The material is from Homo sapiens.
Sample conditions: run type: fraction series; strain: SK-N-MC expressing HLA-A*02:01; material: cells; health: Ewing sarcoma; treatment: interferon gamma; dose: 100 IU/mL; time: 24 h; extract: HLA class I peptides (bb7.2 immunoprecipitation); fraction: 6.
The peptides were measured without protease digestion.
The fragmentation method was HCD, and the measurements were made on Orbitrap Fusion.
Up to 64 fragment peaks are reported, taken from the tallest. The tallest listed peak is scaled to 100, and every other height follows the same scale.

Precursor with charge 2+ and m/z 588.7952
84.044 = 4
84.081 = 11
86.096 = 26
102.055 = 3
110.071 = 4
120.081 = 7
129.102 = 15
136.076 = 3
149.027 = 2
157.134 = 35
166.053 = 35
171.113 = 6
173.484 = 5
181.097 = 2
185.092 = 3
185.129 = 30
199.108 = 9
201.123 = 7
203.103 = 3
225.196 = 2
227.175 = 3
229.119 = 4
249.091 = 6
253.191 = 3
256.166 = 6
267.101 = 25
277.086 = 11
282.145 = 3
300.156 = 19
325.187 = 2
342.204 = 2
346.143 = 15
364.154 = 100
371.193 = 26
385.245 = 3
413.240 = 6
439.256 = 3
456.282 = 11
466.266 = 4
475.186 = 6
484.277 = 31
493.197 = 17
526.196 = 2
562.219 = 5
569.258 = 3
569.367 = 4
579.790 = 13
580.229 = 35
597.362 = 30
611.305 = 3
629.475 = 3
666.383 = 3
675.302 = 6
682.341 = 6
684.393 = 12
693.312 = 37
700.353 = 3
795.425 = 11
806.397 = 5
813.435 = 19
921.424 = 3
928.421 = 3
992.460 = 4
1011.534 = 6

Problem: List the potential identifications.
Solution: ALADILSEPTM[Oxidation]
Estimated confidence: confident

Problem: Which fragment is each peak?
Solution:
| m/z | ion |
|---|---|
| 84.044 | imm(E-H2O) |
| 86.096 | imm(L/I) |
| 102.055 | imm(E) |
| 157.134 | a2 |
| 166.053 | y1 |
| 171.113 | internal PT-CO |
| 181.097 | internal PT-H2O |
| 185.129 | b2 |
| 199.108 | internal PT |
| 201.123 | internal LS |
| 203.103 | y2-CH4SO |
| 227.175 | internal IL |
| 229.119 | internal DI |
| 249.091 | y2-H2O |
| 256.166 | b3 |
| 267.101 | y2 |
| 300.156 | y3-CH4SO |
| 342.204 | internal DIL |
| 346.143 | y3-H2O |
| 364.154 | y3 |
| 371.193 | b4 |
| 413.240 | internal LADI |
| 456.282 | a5 |
| 466.266 | b5-H2O |
| 475.186 | y4-H2O |
| 484.277 | b5 |
| 493.197 | y4 |
| 562.219 | y5-H2O |
| 569.367 | a6 |
| 579.790 | p-H2O^2+ |
| 580.229 | y5 |
| 597.362 | b6 |
| 666.383 | b7-H2O |
| 675.302 | y6-H2O |
| 684.393 | b7 |
| 693.312 | y6 |
| 795.425 | b8-H2O |
| 806.397 | y7 |
| 813.435 | b8 |
| 921.424 | y8 |
| 992.460 | y9 |
| 1011.534 | b10 |

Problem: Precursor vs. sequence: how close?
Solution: m/z calculated: 588.7945. Resulting error: +1.2 ppm.

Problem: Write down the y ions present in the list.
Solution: y1, y2, y3, y4, y5, y6, y7, y8 and y9.

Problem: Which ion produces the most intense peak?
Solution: The peak at m/z 364.154 is assigned to y3, which represents the last 3 residues (PTM), charge 1+.

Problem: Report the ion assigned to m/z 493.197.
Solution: You are looking at y4 at m/z 493.197, which corresponds to the last 4 residues (EPTM), charge 1+.